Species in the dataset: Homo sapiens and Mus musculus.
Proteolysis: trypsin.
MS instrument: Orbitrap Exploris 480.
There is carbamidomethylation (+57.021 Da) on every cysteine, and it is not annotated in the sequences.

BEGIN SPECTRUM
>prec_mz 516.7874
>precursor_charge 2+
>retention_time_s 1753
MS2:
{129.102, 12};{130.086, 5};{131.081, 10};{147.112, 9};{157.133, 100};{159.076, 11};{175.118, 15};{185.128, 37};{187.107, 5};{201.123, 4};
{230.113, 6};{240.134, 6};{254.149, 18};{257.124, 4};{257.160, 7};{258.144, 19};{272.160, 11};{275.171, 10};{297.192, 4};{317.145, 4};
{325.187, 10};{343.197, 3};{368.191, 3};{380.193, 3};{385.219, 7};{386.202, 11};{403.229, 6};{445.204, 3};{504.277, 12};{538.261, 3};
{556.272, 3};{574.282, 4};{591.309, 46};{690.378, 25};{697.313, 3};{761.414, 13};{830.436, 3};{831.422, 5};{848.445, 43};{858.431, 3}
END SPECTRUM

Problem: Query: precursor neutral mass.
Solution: The m/z less the proton mass (1.00728), all multiplied by 2, is 1031.560 Da.

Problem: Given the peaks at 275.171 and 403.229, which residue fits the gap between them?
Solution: It works out to 128.058, which fits glutamine (Q) (residue mass 128.059).

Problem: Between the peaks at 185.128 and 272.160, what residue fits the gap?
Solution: The gap is 87.032, which matches serine (S), residue mass 87.032.

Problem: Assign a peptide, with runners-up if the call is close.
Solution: ALSAVSTQQK (confidence 99%)

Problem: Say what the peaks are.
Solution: a2 at 157.133, y5 at 591.309, y8 at 848.445, b2 at 185.128, y6 at 690.378, y2-NH3 at 258.144, b3-H2O at 254.149, y7 at 761.414, y4 at 504.277, y1-H2O at 129.102, y3-NH3 at 386.202, b3 at 272.160, internal SA at 159.076, internal SA-CO at 131.081, y2 at 275.171, b4-H2O at 325.187, y1 at 147.112, y3-H2O at 385.219, y2-H2O at 257.160, internal TQ at 230.113, y3 at 403.229, y1-NH3 at 130.086, internal VS at 187.107, y8-NH3 at 831.422, y5-NH3 at 574.282, internal LS at 201.123, internal QQ at 257.124, internal STQ at 317.145, y8-H2O at 830.436, b4 at 343.197, internal STQQ at 445.204

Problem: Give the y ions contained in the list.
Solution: y1, y2, y3, y4, y5, y6, y7 and y8.

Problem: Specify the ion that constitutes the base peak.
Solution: Ion: a2. m/z: 157.133. Corresponds to the first 2 residues (AL), charge 1+, minus CO.

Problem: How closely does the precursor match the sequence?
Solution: The calculated value is m/z 516.7878, and the resulting error is -0.8 ppm.